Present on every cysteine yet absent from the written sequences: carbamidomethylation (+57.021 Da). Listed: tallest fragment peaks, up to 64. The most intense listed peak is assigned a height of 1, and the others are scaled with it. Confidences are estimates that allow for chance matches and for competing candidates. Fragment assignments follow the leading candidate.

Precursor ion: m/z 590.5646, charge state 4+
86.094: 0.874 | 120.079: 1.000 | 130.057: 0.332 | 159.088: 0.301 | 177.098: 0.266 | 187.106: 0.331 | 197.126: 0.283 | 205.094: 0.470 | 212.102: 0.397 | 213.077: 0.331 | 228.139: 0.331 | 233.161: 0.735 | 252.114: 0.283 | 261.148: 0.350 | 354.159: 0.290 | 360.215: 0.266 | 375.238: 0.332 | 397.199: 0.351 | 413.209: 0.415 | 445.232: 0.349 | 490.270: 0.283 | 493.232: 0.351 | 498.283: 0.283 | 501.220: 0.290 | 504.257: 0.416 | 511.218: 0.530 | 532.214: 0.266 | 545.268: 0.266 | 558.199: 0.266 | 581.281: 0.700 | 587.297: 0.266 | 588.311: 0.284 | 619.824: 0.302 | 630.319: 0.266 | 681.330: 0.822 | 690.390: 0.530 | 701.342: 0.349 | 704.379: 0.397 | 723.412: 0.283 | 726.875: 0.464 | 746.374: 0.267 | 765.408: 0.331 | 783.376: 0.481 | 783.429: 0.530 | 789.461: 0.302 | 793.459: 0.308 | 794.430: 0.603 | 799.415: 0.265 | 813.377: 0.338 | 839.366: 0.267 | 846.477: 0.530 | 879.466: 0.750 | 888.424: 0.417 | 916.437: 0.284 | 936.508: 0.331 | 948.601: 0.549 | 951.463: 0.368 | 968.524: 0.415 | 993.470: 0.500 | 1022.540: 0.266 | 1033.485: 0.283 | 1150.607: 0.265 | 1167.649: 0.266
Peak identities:
86.09  immonium L/I
681.33  b7
794.43  b8
511.22  b5
783.43  y14++
726.88  y13++
968.52  y8
619.82  y11++
588.31  b12-NH3++
252.11  b2
1022.54  b10
1150.61  y10-NH3
First choice: NHTSALGLLDVAQALEQNHSLK
Estimated confidence: strong
Chemical formula: C101H167N31O34; Mass error: +0.1 ppm; Share of listed intensity explained: 23%; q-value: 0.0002; Protein match: Capping protein, Arp2/3 and myosin-I linker protein 2 (CARMIL2, Q6F5E8); Species: Homo sapiens

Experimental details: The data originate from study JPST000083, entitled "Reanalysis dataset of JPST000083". The sample was prepared from Homo sapiens. Conditions of this sample: strain: 414C2 induced pluripotent stem cell line; material: cells. Digestion was done with trypsin. Data were collected on TripleTOF 5600.